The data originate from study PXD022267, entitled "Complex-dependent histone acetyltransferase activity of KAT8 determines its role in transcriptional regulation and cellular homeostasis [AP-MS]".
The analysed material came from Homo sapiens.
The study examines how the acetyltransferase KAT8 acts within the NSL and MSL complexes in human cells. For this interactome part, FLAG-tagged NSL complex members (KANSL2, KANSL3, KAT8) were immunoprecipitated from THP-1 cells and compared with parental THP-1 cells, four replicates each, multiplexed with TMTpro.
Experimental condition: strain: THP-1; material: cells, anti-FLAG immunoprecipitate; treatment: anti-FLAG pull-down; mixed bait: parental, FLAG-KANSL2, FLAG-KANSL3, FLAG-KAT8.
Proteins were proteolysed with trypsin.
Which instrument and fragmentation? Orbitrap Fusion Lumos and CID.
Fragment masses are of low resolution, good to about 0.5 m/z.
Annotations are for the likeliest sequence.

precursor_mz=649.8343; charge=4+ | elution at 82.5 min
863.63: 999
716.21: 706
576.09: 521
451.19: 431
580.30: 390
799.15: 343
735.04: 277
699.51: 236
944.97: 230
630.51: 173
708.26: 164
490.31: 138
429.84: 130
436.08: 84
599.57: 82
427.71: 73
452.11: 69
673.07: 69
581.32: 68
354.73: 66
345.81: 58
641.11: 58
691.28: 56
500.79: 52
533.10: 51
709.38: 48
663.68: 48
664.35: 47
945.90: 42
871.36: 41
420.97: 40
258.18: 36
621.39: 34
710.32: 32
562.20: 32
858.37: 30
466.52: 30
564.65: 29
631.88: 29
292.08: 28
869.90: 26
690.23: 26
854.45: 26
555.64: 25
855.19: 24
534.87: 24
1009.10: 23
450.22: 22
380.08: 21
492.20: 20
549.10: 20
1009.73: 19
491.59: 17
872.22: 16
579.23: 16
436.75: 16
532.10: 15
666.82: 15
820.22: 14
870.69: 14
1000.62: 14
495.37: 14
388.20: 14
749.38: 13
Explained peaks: y1 +K[+304.2071] 451.19, y2 +E 580.30, y3 +Q 708.26, y4 +Y 871.36, y4^2 436.08, y12^2 869.90, b5 858.37, b5^2 429.84, b8^2 +PLE 599.57, b10^2 +EA 699.51, b11^2 +A 735.04, b12^2 +Q 799.15, b13^2 +E 863.63, b14^2 +Y 944.97, b15^2 +Q 1009.10, y2-H2O 562.20, y1 isotope 452.11, y2 isotope 581.32, y3 isotope 709.38, y4 isotope 872.22
Best match: [+304.2071]-DHAMVPLEEAAQEYQEK[+304.2071]
Reliability: 99%
Mods: a TMTpro tag on the N-terminus and a TMTpro tag on K17
Formula: C101[13C]14H180N24[15N]4O37S
Calculated monoisotopic mass: 2595.3136 Da
Error: -2.1 ppm
Bonds covered: 9 of 16
From protein: E3 ubiquitin-protein ligase TRIM21 (TRIM21, P19474)
Order not shown by the fragments: D1-V5, P6-E8, E9-A10